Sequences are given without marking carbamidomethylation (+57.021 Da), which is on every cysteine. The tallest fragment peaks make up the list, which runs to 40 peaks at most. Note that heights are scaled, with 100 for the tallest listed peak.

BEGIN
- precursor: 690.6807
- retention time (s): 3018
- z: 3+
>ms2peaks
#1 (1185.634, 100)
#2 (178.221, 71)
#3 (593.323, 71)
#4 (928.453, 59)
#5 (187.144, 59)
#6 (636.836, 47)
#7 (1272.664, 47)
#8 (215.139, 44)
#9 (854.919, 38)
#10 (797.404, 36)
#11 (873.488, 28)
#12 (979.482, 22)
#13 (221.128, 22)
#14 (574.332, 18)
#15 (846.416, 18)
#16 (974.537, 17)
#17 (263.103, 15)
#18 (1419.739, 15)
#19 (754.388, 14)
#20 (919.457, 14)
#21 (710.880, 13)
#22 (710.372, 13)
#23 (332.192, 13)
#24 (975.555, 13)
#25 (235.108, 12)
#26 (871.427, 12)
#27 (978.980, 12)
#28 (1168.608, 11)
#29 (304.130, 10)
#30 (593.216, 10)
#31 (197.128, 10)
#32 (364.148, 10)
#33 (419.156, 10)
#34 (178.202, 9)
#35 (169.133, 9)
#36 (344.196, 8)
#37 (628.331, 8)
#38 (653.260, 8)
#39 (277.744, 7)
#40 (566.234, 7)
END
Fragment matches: none made
Top candidate: no reliable match
Measured neutral mass: 2069.020 Da

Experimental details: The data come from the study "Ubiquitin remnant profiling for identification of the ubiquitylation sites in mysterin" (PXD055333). The sample is from Homo sapiens. Sample details: strain: HEK293T; material: cells; genotype: mysterin RING finger mutant (H4014N) overexpression; extract: K-ε-GG ubiquitin remnant peptide enrichment. Proteins were subjected to digestion with trypsin. Spectra were acquired by HCD fragmentation; the instrument was Orbitrap Fusion Lumos.